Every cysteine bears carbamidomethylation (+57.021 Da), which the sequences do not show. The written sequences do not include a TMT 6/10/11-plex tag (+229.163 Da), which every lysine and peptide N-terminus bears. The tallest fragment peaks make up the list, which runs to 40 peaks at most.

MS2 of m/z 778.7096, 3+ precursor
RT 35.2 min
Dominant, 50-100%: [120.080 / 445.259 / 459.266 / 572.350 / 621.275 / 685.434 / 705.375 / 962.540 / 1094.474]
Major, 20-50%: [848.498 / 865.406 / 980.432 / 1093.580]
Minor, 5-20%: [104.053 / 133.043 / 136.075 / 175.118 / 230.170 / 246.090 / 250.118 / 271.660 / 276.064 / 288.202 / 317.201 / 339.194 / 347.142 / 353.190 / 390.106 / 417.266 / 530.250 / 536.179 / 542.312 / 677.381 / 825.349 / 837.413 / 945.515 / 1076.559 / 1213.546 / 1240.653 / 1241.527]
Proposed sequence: SQPYCDNFMNYLLGNLR - 0.99
Modifications: only the fixed ones; Calculated monoisotopic mass: 2333.1136 Da; Share of listed intensity explained: 86%; Backbone bonds with an ion: 15 of 16; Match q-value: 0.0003; Protein: Importin-95 (CTHT_0012280, G0S143); Organism: Chaetomium thermophilum
Labelled peaks:
y1 175.118
y2 288.202
y4 459.266
y5 572.350
y6 685.434
y7 848.498
y8 962.540
y9 1093.580
y10 1240.653
b1 317.201
b2 445.259
b3 542.312
b4 705.375
b5 865.406
b6 980.432
b7 1094.474
y8-NH3 945.515
y9-NH3 1076.559
a2 417.266
a4 677.381
a5 837.413
int MN 246.090
int CD 276.064
int CDN 390.106
int PYCD 536.179
imm(M) 104.053
imm(F) 120.080
imm(C(cam)) 133.043
imm(Y) 136.075
tag ion 230.170

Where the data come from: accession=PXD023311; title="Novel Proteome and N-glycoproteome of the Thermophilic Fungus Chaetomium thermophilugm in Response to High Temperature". The origin of the sample is Thermochaetoides thermophila. The sample: strain: CGMCC 3.17990; material: mycelium; medium: CCM medium; time: 3 days growth; temperature: 30, 50 and 55 °C mixed in one TMT set; fraction: 8. Proteins were digested with trypsin. Instrument = Q Exactive Plus; fragmentation = HCD.